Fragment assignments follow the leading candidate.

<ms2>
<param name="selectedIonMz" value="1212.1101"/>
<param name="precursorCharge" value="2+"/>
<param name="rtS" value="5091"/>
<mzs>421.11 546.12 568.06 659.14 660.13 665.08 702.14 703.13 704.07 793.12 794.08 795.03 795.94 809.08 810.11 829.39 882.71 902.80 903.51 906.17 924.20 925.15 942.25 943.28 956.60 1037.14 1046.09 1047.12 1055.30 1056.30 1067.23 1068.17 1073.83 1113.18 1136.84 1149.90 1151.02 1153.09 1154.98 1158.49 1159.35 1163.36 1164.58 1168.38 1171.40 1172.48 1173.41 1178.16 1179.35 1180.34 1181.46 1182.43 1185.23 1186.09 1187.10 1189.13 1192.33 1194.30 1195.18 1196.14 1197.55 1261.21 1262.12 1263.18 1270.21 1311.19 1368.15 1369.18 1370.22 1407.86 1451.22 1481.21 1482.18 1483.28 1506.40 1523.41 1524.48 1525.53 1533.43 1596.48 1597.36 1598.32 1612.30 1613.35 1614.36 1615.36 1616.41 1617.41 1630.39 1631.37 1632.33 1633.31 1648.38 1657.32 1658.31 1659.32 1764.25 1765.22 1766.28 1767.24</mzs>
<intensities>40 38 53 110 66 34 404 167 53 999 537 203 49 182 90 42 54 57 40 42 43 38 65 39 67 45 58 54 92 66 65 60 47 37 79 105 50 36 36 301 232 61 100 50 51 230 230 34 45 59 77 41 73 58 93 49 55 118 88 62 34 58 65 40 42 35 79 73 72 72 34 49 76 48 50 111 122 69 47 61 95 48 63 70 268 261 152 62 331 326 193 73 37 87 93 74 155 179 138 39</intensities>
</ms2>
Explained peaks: no ion series assigned
Rank 1: no reliable match

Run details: The proteins were cleaved with trypsin. Fragmented by CID. MS2 resolution: low (0.5 m/z tolerance).